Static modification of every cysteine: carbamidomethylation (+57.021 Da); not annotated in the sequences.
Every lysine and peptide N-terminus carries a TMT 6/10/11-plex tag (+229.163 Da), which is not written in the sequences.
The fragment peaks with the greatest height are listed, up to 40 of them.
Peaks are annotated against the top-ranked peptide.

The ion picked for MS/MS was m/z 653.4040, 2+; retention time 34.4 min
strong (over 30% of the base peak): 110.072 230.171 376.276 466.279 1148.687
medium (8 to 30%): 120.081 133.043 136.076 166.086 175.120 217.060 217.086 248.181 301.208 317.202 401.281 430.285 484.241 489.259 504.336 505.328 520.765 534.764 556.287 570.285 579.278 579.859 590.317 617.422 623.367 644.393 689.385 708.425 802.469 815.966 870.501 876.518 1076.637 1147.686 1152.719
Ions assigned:
133.04,immonium C(cam)
230.17,intact tag
317.20,b1
376.28,y1
430.29,b2
504.34,y2
590.32,b3
617.42,y3
644.39,precursor-H2O^2+
689.39,b4
802.47,b5
876.52,y5
Top candidate: SICVIQK (near certain)
PTMs: only the fixed ones
Chemical formula: C52[13C]8H106N12[15N]2O15S
Explained intensity: 37%
Backbone bonds with an ion: 6 of 6
From protein: Misato mitochondrial distribution and morphology regulator 1 (Msto1, A0A8I6AIT8)
Species: Rattus norvegicus
Observed mass: 1304.793 Da

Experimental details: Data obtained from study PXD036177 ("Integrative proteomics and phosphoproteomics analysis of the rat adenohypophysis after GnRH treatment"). The sample was obtained from Rattus norvegicus. The proteins had been digested by trypsin. These are HCD spectra acquired on Q Exactive HF.